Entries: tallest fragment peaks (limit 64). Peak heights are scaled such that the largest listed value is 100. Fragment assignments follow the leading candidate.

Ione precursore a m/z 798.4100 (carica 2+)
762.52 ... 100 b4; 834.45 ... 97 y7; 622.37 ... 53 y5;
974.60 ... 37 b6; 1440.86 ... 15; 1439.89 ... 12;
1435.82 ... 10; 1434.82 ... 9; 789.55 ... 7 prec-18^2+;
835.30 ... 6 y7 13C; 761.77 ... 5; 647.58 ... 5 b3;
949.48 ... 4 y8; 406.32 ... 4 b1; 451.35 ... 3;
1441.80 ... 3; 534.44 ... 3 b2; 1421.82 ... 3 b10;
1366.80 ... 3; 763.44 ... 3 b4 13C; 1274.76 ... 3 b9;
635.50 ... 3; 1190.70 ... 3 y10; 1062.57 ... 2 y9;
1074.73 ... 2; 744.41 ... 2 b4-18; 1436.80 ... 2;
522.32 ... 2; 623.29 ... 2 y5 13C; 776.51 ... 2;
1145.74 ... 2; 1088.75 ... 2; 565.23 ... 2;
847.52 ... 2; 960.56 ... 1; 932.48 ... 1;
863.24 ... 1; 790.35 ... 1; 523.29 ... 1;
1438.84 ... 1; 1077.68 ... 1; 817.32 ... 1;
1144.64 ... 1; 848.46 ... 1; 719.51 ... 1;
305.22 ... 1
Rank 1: (+304.21)-TQIDPDGGWFR
Conf.: confident, 99%
Competing matches: none close
Elemental formula: C66[13C]7H107N17[15N]2O21
Theoretical neutral mass: 1594.8064 Da
Intensity explained: 78%
Bond coverage: 7 of 10
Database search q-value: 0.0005
Protein match: Mycothiol S-conjugate amidase (mca, A0A5P2AV94)
Species: Streptomyces venezuelae

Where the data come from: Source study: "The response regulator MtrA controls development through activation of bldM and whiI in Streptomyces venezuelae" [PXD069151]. The sample was sourced from Streptomyces venezuelae. The study asks how the response regulator MtrA controls development in Streptomyces venezuelae, whose deletion mutant is bald on R2YE but sporulates on MYM agar. Wild-type and mtrA deletion strains were grown on MYM or R2YE (without glucose) agar and compared by TMT-multiplexed proteomics. Conditions of this sample: strain: NRRL B-65442; material: mycelium from agar colonies; time: 5 days; mixed channels: wild type and mtrA deletion, each on MYM agar and R2YE agar; genome: NZ_CP018074.1. Proteins were proteolysed with trypsin. Spectra were acquired by CID fragmentation; the instrument was Orbitrap Eclipse. Fragment masses are of low resolution, good to about 0.5 m/z.